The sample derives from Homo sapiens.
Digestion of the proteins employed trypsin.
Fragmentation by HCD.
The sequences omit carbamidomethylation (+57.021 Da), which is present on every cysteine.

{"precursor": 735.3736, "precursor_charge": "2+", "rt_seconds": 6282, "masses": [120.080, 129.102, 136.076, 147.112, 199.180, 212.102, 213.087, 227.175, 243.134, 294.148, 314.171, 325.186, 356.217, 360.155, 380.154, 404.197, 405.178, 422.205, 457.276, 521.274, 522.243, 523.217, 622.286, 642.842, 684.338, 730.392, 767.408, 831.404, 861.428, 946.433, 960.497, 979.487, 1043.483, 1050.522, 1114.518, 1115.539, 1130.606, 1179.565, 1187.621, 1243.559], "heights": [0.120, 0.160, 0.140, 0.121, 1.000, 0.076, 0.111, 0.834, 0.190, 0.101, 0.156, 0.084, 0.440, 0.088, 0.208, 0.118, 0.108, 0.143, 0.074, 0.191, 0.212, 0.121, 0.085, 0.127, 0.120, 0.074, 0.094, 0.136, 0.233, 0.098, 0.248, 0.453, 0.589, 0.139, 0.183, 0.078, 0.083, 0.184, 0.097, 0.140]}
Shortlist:
1) ILEAPDFYVQM[+15.9949]K: near certain
Calculated mass: 1468.7272 Da
Precursor error: +3.7 ppm
Share of listed intensity explained: 84%
Cleavages seen: 10 of 11
Source protein: Ankyrin repeat domain-containing protein 13A (ANKRD13A, Q8IZ07)
Protein positions: 116-127
Protein's organism: Homo sapiens
Neutral mass: 1468.733 Da
Order not shown by the fragments: none
Fragment assignments: 120.080 imm. F, 129.102 y1-H2O, 136.076 imm. Y, 147.112 y1, 199.180 a2, 213.087 int PD, 227.175 b2, 243.134 int LE, 294.148 y2, 314.171 int LEA, 356.217 b3, 360.155 int PDF, 404.197 y3-H2O, 405.178 y3-NH3, 422.205 y3, 457.276 y4-CH4SO, 521.274 y4, 522.243 y8++, 523.217 int PDFY, 622.286 y10++, 684.338 y5, 767.408 y6-CH4SO, 831.404 y6, 946.433 y7, 979.487 y8-CH4SO, 1043.483 y8, 1050.522 y9-CH4SO, 1114.518 y9, 1179.565 y10-CH4SO, 1243.559 y10
Another precursor seems to contribute: EGPGGLVMEGHLFK (2+), giving 861.428 y7, 960.497 y8, 1130.606 y10, 1187.621 y11